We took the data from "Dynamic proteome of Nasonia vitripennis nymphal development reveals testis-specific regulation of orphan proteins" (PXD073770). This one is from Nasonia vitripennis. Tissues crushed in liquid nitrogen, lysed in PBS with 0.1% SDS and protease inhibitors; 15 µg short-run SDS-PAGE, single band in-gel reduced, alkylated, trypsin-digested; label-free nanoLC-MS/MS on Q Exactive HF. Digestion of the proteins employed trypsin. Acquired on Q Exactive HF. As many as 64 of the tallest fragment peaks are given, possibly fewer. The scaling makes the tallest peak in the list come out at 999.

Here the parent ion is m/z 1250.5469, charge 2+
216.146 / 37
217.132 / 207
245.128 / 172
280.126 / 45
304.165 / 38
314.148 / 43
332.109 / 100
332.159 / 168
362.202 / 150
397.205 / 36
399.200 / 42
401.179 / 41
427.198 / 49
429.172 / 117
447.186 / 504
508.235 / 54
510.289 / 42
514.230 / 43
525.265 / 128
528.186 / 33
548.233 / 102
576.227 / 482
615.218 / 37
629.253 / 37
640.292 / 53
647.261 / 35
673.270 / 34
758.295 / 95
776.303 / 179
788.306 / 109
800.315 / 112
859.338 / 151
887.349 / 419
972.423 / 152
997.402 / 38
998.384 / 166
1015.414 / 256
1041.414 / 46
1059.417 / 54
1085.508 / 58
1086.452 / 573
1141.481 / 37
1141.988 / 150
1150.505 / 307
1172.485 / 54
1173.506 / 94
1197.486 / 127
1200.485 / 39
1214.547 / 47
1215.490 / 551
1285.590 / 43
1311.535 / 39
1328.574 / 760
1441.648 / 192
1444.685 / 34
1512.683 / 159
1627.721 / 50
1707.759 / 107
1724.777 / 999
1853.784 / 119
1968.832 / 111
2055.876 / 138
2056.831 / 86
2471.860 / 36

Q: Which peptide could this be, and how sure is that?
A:
  EAPFSDEPDAILEAQSC[Carbamidomethyl]DYNTK (0.99)

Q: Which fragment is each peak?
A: 217.132 is PF-CO internal; 245.128 is PF internal; 280.126 is b3-H2O; 314.148 is PFS-H2O internal; 332.109 is SDE internal; 332.159 is PFS internal; 362.202 is y3; 397.205 is PDAI internal; 427.198 is b4-H2O; 447.186 is PFSD internal; 508.235 is y4-NH3; 510.289 is PDAIL internal; 514.230 is b5-H2O; 525.265 is y4; 576.227 is PFSDE internal; 629.253 is b6-H2O; 640.292 is y5; 647.261 is b6; 758.295 is b7-H2O; 776.303 is b7; 800.315 is y6; 887.349 is y7; 997.402 is y8-H2O; 998.384 is y8-NH3; 1015.414 is y8; 1041.414 is b10-H2O; 1059.417 is b10; 1086.452 is y9; 1141.481 is y20-H2O++; 1141.988 is y20-NH3++; 1150.505 is y20++; 1197.486 is y10-H2O; 1215.490 is y10; 1285.590 is b12; 1311.535 is y11-NH3; 1328.574 is y11; 1441.648 is y12; 1512.683 is y13; 1627.721 is y14; 1707.759 is y15-NH3; 1724.777 is y15; 1968.832 is y17; 2055.876 is y18

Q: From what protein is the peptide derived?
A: choline-phosphate cytidylyltransferase (A0A7M7H7C6), residues 106 to 127; it is shared, with other genes numbering 5.